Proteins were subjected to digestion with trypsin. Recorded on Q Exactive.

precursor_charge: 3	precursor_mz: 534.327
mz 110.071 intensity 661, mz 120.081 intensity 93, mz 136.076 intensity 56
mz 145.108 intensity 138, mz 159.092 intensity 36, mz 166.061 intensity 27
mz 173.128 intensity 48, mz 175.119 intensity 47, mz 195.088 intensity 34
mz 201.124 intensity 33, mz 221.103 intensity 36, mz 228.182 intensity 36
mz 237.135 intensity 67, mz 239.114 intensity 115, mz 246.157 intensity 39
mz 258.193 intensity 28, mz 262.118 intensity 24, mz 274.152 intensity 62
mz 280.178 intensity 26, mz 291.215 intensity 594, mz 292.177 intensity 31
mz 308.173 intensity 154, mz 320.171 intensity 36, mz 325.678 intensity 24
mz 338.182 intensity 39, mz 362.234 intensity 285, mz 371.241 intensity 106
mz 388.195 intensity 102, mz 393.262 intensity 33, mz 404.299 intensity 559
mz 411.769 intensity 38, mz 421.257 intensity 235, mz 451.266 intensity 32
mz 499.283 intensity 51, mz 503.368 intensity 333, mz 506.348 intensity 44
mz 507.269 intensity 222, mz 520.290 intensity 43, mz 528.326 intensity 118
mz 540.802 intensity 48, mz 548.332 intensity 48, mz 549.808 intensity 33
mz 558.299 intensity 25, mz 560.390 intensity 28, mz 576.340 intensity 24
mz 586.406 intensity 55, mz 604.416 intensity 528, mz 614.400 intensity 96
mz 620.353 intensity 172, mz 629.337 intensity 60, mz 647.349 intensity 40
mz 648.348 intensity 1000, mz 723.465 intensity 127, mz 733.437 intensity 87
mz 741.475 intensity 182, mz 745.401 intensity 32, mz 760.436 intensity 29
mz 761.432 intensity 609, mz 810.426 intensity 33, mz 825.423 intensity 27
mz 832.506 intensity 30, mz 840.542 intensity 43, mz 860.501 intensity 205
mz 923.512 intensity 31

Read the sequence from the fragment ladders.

The precursor, m/z 534.327 with charge state 3+, has neutral mass 1599.959 Da.

y ions in order from the C-terminus, measured from water plus a proton (19.018):
y1 291.215: +272.197 = K(+144.10)
y2 404.299: +113.084 = L/I
y3 503.368: +99.069 = V
y4 604.416: +101.048 = T
y5 741.475: +137.059 = H
y6 840.542: +99.067 = V
Last y ion to MH+: 760.42 = a gap, not read here

Beginning at a proton (1.007), read the b ions from the N-terminus:
b1 274.152: +273.145 = E with the terminal +144.10
b ion 388.195: +114.043 = maybe N, or G + G
b ion 648.348: +260.153 = a gap, perhaps F + L/I
b ion 761.432: +113.084 = L/I
b ion 860.501: +99.069 = V

Together the steps give (+144.10)-E[gap 114.043][gap 260.153]LVHTVLK(+144.10), with each open stretch written as its mass. L = Leu or Ile.

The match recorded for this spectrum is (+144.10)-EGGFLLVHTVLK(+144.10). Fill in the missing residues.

114.043 = GG (calculated 114.043)
260.153 = FL (calculated 260.152)
Peptide mass: 1599.959 Da (calculated).

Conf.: 0.99
Fragment ions:
H immonium: 110.071
F immonium: 120.081
whole tag: 145.108
TV-CO internal: 173.128
TV internal: 201.124
HT-H2O internal: 221.103
VH internal: 237.135
HT internal: 239.114
a(1)+: 246.157
GGF internal: 262.118
b(1)+: 274.152
y(1)+: 291.215
VHT-H2O internal: 320.171
VHT internal: 338.182
y(5)-H2O++: 362.234
y(5)++: 371.241
b(3)+: 388.195
y(2)+: 404.299
y(6)-H2O++: 411.769
LVHT internal: 451.266
b(8)++: 499.283
y(3)+: 503.368
precursor-H2O+++: 528.326
b(9)-H2O++: 540.802
b(9)++: 549.808
y(4)-H2O+: 586.406
y(4)+: 604.416
a(5)+: 620.353
b(5)+: 648.348
y(5)-H2O+: 723.465
a(6)+: 733.437
y(5)+: 741.475
b(6)+: 761.432
a(7)+: 832.506
y(6)+: 840.542
b(7)+: 860.501